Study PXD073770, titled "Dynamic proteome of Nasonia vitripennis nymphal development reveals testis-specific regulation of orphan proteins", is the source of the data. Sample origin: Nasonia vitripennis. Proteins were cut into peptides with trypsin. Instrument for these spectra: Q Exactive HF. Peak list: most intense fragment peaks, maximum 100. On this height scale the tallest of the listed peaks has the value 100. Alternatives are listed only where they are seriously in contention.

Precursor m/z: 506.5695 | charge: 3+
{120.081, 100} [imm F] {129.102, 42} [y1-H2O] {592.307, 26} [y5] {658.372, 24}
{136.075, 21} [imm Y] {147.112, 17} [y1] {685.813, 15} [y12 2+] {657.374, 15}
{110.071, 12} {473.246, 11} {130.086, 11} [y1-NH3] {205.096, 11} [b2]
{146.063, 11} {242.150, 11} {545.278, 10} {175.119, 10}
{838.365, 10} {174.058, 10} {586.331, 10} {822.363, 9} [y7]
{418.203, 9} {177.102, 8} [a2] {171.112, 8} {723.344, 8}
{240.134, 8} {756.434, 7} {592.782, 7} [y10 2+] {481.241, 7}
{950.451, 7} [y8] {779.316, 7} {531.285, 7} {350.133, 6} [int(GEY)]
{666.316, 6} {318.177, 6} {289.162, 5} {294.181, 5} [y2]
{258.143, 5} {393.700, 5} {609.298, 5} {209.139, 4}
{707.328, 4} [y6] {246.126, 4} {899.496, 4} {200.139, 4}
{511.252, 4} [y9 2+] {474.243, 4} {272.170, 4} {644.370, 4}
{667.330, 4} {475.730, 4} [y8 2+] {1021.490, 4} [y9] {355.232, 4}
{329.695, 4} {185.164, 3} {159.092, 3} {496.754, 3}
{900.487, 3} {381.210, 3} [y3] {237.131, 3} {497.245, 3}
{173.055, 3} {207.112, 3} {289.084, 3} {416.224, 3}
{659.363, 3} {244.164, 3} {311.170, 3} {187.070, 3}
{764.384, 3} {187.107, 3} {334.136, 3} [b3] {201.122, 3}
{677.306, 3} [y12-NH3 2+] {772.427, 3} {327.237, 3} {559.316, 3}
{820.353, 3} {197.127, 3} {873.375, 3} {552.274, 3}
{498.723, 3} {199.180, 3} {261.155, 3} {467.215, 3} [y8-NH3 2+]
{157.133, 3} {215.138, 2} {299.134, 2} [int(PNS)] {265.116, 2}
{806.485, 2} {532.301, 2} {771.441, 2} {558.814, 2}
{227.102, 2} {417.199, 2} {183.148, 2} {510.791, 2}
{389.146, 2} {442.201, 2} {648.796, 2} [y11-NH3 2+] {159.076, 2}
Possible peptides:
1. FGEYAKDDPNSFK (confidence 0.99)
Mods: none
Calculated mass: 1516.6834 Da
Error: +2.1 ppm
Explained intensity: 46%
Bond coverage: 11 of 12
Protein match: Protein transport protein SEC23 (100114786, A0A7M7GDQ9)
Protein's organism: Nasonia vitripennis
Neutral mass: 1516.687 Da
Probable co-eluting peptide: GTVVAIGPGSR, 2+, precursor 507.29. Ions: 159.076 is b2; 175.119 is y1; 258.143 is b3; 416.224 is y4; 473.246 is y5; 586.331 is y6; 756.434 is y8